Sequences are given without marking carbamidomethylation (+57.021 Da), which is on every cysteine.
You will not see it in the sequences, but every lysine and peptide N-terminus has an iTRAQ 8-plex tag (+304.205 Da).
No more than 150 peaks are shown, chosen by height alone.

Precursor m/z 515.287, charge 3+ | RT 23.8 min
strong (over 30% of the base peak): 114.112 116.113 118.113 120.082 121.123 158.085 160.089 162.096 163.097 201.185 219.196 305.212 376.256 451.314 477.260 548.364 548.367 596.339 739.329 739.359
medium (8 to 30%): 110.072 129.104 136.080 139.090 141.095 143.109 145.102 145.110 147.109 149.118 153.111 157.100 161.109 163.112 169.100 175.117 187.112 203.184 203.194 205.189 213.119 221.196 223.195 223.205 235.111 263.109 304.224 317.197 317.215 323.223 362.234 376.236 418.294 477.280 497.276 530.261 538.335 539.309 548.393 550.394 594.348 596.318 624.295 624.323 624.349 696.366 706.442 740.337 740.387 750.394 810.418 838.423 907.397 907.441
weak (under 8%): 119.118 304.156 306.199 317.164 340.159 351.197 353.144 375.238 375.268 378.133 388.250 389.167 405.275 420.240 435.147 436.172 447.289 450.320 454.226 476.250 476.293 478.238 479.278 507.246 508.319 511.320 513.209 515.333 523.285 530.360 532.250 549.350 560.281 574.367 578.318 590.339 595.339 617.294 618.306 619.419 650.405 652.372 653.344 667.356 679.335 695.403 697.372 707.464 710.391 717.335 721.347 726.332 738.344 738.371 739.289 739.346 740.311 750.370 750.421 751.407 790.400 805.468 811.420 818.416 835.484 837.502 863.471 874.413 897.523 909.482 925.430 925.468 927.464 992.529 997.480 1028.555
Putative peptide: GDFDVSAPK
Assignment confidence: 0.99
Share of listed intensity explained: 30% | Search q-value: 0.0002 | Protein's organism: Felis catus | Precursor neutral mass: 1542.839 Da
Matched peaks:
reporter ion 114.112
reporter ion 116.113
reporter ion 118.113
reporter ion 119.118
cleaved tag 305.212
b1 362.234
y1 451.314
b2 477.260
y2-H2O 530.360
y2 548.367
a3 596.339
y3 619.419
b3 624.323
y4 706.442
b4-H2O 721.347
b4 739.359
b5 838.423
b6-H2O 907.441
b6 925.468

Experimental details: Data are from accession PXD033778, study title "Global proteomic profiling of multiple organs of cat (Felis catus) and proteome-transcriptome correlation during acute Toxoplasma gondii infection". Sample species: Felis catus. Experimental condition: time: 7 days post-infection. Proteins were digested with trypsin. MS/MS acquired on TripleTOF 5600.